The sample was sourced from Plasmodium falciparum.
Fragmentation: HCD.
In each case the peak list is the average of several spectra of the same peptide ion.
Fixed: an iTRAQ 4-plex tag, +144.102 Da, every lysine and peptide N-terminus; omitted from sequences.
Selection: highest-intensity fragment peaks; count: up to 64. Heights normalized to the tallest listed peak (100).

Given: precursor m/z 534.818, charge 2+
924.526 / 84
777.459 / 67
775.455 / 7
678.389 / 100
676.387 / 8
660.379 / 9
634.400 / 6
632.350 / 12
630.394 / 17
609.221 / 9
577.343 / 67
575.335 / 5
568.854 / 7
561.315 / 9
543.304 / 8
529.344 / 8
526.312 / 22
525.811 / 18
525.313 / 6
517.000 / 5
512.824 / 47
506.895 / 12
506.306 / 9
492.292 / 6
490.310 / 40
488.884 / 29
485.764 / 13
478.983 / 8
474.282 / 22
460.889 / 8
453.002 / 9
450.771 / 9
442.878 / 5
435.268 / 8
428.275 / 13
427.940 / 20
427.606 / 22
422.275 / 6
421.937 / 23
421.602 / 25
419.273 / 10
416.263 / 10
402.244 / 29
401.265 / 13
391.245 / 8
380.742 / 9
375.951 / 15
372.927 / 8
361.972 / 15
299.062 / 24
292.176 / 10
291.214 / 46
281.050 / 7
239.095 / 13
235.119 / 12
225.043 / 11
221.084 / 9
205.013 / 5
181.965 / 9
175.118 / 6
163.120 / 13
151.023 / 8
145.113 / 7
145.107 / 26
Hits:
#1 FVTSAQK (high)
Formula: C43[13C]6H81N11[15N]2O13; Theoretical neutral mass: 1067.6219 Da; Matched intensity: 45%
Peak labels: y(5) at 678.389; y(6) at 777.459; y(4) at 577.343; y(1) at 291.214; y(3) at 490.310; y(2)-NH3 at 402.244; intact tag at 145.107; prec-H2O++ isotope at 526.312; b(3)-H2O at 474.282; prec-H2O++ at 525.811; y(2)-H2O at 401.265; b(5)-H2O at 632.350; b(1) at 292.176; y(2) at 419.273; b(4)-H2O at 561.315; y(5)-H2O at 660.379; b(2) at 391.245; b(3) at 492.292